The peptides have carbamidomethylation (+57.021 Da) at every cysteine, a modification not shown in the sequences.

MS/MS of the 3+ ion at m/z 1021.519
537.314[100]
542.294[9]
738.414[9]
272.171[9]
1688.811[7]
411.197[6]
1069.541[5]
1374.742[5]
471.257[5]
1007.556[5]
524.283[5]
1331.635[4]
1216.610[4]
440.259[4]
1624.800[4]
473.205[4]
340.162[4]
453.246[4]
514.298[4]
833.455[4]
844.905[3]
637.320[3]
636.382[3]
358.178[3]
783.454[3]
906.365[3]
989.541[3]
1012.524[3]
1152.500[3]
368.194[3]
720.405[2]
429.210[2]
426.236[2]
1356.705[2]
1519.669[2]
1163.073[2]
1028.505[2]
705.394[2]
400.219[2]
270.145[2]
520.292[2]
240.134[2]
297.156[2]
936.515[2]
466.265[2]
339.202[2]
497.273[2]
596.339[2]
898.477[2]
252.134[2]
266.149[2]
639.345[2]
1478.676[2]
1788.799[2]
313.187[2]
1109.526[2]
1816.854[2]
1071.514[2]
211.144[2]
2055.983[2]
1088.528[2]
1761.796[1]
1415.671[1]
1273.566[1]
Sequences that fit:
#1 AAGLSAAPVPTAPAAGAPLM[Oxidation]DFGNDFVPPAPR [99%]
Elemental formula: C138H212N36O41S
Intensity explained: 82%
Backbone bonds with an ion: 21 of 31
Source protein: Reticulon-4 (RTN4, Q9NQC3)
Protein's organism: Homo sapiens
Measured neutral mass: 3061.535 Da
Residues whose order the peaks leave open: A1-L4, P10-T11, P13-A15, G16-A17, P18-L19, P29-A30, P31-R32
Interpreted peaks: y2 (272.171); y4 (440.259); y5 (537.314); y6 (636.382); y7 (783.454); y8 (898.477); y9 (1012.524); y10 (1069.541); y11 (1216.610); y12 (1331.635); y13 (1478.676); y15 (1688.811); y15 2+ (844.905); y17 (1816.854); y20 (2055.983); y20 2+ (1028.505); y23 2+ (1163.073); b4 (313.187); b5 (400.219); b6 (471.257); b7 (542.294); b8 (639.345); b9 (738.414); b11 (936.515); b12 (1007.556); b17 (1374.742); y5-NH3 (520.292); b6-H2O (453.246); b7-H2O (524.283); b9-H2O (720.405); b12-H2O (989.541); a7 (514.298); internal PL (211.144); internal AAP (240.134); internal PTA-H2O (252.134); internal PPA (266.149); internal PTA (270.145); internal PAAG (297.156); internal AAPV (339.202); internal PLM[Oxidation] (358.178); internal PAAGA (368.194); internal PVPTA (466.265); internal PLM[Oxidation]D (473.205)

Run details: The sample material stems from Homo sapiens. The sample: strain: HCA2-hTert; material: primary fibroblasts; genotype: ATG5 knockout; treatment: heavy SILAC labeling (13C6 Arg, 13C6 Lys); time: 4 days of labeling; medium: SILAC MEM with 15% dialyzed FBS; setting: confluent quiescent culture; fraction: 7. Fragmentation used: HCD.